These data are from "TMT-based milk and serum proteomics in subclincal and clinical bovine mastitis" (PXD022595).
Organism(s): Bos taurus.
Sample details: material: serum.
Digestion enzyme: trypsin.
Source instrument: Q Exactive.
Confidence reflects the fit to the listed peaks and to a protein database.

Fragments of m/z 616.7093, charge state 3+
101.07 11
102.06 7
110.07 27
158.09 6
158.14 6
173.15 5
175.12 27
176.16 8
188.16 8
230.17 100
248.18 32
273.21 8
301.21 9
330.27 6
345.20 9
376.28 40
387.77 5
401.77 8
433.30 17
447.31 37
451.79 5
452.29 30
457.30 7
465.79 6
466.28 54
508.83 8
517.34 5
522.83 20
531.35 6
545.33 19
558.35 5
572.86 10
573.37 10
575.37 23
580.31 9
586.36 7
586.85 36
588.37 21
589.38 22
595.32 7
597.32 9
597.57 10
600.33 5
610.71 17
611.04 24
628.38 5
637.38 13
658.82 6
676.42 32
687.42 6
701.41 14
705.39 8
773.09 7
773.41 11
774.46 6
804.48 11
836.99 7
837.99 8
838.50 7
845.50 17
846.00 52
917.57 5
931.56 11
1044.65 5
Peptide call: [+229.1629]-AK[+229.1629]GSELQTQAK[+229.1629]
Estimated confidence: 99%
PTMs: a TMT 6/10/11-plex tag on the N-terminus, a TMT 6/10/11-plex tag on K2 and a TMT 6/10/11-plex tag on K11 | Molecular formula: C72[13C]12H145N18[15N]3O24 | Mass error: -1.3 ppm | Intensity explained: 51% | Cleavages seen: 8 of 10 | Taxon: Bos taurus | Order not shown by the fragments: K2-S4
Assigned peaks:
- 376.28: y1+
- 447.31: y2+
- 575.37: y3+
- 676.42: y4+
- 804.48: y5+
- 917.57: y6+
- 774.46: y10++
- 301.21: b1+
- 401.77: b4++
- 931.56: b5+
- 466.28: b5++
- 1044.65: b6+
- 522.83: b6++
- 586.85: b7++
- 637.38: b8++
- 701.41: b9++
- 558.35: y3-NH3+
- 628.38: b8-H2O++
- 273.21: a1+
- 610.71: precursor-H2O+++
- 611.04: precursor-NH3+++
- 101.07: Q immonium
- 102.06: E immonium
- 230.17: intact tag